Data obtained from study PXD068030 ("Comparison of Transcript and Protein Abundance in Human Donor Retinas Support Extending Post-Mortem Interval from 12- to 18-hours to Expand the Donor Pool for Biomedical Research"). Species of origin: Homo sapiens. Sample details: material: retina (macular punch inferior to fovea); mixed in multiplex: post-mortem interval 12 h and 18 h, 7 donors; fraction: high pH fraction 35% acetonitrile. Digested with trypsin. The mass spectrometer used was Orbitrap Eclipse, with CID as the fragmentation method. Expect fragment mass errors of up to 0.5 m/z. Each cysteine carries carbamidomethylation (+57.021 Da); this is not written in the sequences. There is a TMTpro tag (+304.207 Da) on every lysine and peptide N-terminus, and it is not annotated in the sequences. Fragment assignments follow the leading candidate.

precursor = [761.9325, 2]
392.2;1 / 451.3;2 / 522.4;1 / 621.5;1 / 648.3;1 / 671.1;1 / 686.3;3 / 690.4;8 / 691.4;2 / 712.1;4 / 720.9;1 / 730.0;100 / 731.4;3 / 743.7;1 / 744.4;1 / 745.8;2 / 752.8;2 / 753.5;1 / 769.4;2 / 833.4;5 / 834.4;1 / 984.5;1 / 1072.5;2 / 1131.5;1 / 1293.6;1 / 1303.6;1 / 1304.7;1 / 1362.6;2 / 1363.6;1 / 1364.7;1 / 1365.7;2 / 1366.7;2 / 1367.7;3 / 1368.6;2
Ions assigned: 451.3 = y(1), 522.4 = y(2), 690.4 = y(4), 686.3 = b(3), 833.4 = b(4), 1072.5 = b(7), 752.8 = prec-H2O 2+, 691.4 = y(4) isotope, 834.4 = b(4) isotope
Best hit: SFFM(ox)PAAK (confidence 90%)
Formula: C59[13C]14H113N11[15N]4O17S | Theoretical neutral mass: 1521.8511 Da | Mass error: -0.4 ppm | Explained intensity: 16% | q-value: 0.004 | Protein: Ubiquitin-like modifier-activating enzyme 1 (UBA1, P22314) | Location: 999-1006 | Specificity: one end was not made by the enzyme